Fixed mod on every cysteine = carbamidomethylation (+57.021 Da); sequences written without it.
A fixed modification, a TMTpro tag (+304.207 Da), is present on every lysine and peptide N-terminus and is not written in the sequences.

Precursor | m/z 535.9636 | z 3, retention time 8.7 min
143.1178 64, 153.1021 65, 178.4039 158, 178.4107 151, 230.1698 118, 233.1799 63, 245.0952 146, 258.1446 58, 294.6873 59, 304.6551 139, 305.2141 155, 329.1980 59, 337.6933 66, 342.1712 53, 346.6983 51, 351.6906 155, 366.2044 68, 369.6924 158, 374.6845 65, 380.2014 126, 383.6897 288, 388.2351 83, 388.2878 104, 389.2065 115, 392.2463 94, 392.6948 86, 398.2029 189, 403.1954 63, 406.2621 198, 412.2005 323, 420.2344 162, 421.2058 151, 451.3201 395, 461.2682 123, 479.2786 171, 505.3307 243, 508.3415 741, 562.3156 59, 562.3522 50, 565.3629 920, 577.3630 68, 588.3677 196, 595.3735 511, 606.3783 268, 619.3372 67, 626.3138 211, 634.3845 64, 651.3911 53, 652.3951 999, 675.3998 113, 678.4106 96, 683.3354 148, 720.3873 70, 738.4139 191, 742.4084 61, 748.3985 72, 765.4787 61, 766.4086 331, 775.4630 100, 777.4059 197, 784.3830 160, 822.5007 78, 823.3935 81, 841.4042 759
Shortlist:
1. SSM(ox)GTGLSGGK (prob. 0.99)
Mods: oxidation on M3
Formula: C54[13C]14H118N14[15N]4O23S
Calculated mass: 1604.8689 Da
Share of listed intensity explained: 49%
Bond coverage: 10 of 10
Organism: Homo sapiens
Explained peaks:
258.14,int(GLS)
305.21,whole tag
392.25,b1
451.32,y1
461.27,b2-H2O
479.28,b2
508.34,y2
562.32,b3-CH4SO
565.36,y3
619.34,b4-CH4SO
626.31,b3
634.38,y4-H2O
652.40,y4
683.34,b4
720.39,b5-CH4SO
765.48,y5
777.41,b6-CH4SO
784.38,b5
822.50,y6
823.39,b6-H2O
841.40,b6

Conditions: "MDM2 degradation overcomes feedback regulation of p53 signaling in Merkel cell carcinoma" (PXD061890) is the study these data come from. The sample analysed here came from Homo sapiens. Peptides were produced with trypsin as the protease. The fragmentation method was HCD, and the measurements were made on Orbitrap Fusion Lumos.